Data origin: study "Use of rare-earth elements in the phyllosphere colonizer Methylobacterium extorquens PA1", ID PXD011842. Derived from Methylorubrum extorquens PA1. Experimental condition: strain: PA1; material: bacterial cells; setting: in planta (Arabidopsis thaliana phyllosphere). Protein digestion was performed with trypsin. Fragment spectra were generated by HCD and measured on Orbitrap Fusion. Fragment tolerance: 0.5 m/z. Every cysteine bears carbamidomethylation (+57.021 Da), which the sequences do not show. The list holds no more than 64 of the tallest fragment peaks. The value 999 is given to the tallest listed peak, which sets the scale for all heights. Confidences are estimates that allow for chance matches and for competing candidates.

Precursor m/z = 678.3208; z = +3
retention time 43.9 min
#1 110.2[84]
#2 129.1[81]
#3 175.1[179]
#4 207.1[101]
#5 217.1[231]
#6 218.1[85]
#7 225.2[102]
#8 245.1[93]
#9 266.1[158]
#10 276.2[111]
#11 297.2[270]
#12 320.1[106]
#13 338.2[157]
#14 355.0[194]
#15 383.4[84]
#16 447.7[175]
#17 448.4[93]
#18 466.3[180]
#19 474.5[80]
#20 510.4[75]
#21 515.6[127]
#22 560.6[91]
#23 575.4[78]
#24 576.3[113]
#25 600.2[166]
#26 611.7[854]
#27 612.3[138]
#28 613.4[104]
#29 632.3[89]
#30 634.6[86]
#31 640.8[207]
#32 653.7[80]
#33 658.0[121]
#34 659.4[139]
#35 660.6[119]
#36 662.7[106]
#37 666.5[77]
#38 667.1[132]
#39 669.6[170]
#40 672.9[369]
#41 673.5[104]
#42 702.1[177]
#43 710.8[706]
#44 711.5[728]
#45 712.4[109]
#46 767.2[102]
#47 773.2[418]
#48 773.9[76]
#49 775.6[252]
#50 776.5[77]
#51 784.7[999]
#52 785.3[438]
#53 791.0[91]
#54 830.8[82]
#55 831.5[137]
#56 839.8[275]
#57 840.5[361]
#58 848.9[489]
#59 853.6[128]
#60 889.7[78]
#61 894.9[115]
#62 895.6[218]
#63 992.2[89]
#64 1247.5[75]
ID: LSHQFPGGSIDEGDFRDR, probability 99%
Modified residues: none
Chemical formula: C87H129N27O30
Error: +0.3 ppm
Bonds covered: 8 of 17
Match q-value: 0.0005
Species: Methylorubrum extorquens
Residues whose order the peaks leave open: P6-E12, G13-D14, F15-D17
Labelled peaks:
#1 110.2[84] [imm(H)]
#2 129.1[81] [none]
#3 175.1[179] [y1]
#4 207.1[101] [none]
#5 217.1[231] [none]
#6 218.1[85] [none]
#7 225.2[102] [none]
#8 245.1[93] [none]
#9 266.1[158] [none]
#10 276.2[111] [none]
#11 297.2[270] [y4^2+]
#12 320.1[106] [none]
#13 338.2[157] [b3]
#14 355.0[194] [none]
#15 383.4[84] [y6^2+]
#16 447.7[175] [none]
#17 448.4[93] [none]
#18 466.3[180] [b4]
#19 474.5[80] [y13^3+]
#20 510.4[75] [none]
#21 515.6[127] [none]
#22 560.6[91] [none]
#23 575.4[78] [y4-H2O]
#24 576.3[113] [y4-NH3 or b16-H2O^3+]
#25 600.2[166] [none]
#26 611.7[854] [y16^3+]
#27 612.3[138] [none]
#28 613.4[104] [none]
#29 632.3[89] [none]
#30 634.6[86] [none]
#31 640.8[207] [y17^3+]
#32 653.7[80] [none]
#33 658.0[121] [none]
#34 659.4[139] [none]
#35 660.6[119] [none]
#36 662.7[106] [none]
#37 666.5[77] [none]
#38 667.1[132] [none]
#39 669.6[170] [none]
#40 672.9[369] [none]
#41 673.5[104] [none]
#42 702.1[177] [none]
#43 710.8[706] [y13^2+]
#44 711.5[728] [none]
#45 712.4[109] [none]
#46 767.2[102] [none]
#47 773.2[418] [none]
#48 773.9[76] [none]
#49 775.6[252] [none]
#50 776.5[77] [none]
#51 784.7[999] [y14^2+]
#52 785.3[438] [b15-H2O^2+]
#53 791.0[91] [none]
#54 830.8[82] [none]
#55 831.5[137] [none]
#56 839.8[275] [none]
#57 840.5[361] [none]
#58 848.9[489] [none]
#59 853.6[128] [none]
#60 889.7[78] [none]
#61 894.9[115] [none]
#62 895.6[218] [none]
#63 992.2[89] [none]
#64 1247.5[75] [none]